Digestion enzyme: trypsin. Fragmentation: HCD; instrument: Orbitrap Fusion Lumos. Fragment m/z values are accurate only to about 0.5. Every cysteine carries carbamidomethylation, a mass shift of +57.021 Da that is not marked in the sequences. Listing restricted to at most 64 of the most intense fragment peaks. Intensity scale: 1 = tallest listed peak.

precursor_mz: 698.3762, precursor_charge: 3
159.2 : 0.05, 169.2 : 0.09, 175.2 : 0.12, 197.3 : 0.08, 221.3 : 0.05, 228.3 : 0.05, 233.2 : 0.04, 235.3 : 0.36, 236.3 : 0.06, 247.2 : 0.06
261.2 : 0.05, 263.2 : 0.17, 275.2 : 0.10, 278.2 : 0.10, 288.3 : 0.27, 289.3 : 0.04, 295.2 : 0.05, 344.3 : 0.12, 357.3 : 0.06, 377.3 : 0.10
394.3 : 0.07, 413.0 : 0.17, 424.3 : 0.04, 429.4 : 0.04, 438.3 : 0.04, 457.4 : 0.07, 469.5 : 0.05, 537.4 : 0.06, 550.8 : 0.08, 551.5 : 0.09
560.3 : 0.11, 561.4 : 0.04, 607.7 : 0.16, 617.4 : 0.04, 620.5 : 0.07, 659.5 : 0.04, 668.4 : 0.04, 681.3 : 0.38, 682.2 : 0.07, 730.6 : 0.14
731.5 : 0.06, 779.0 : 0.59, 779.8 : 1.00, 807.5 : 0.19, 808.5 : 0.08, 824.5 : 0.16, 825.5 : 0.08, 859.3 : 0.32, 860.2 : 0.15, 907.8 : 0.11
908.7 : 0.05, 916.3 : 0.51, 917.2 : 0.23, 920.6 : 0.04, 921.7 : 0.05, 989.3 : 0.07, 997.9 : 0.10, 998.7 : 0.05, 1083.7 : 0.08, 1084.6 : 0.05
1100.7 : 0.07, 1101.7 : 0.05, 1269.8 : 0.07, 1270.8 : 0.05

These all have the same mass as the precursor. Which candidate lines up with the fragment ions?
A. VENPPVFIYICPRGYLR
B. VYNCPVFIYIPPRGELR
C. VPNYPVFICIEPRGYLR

VYNCPVFIYIPPRGELR (B).

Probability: 99%
Explained peaks: 175.2: y(1); 235.3: a(2); 263.2: b(2); 288.3: y(2); 377.3: b(3); 413.0: y(7)^2; 457.4: y(4)-NH3; 469.5: y(8)^2; 537.4: b(4); 550.8: y(9)^2; 607.7: y(10)^2; 617.4: b(5)-NH3; 681.3: y(11)^2; 730.6: y(12)^2; 779.0: y(13)^2; 807.5: y(7)-NH3; 808.5: y(7)-NH3 isotope; 824.5: y(7); 825.5: y(7) isotope; 859.3: y(14)^2; 916.3: y(15)^2; 920.6: y(8)-NH3; 997.9: y(16)^2; 1083.7: y(9)-NH3; 1084.6: y(9)-NH3 isotope; 1100.7: y(9); 1101.7: y(9) isotope; 1269.8: b(10); 1270.8: b(10) isotope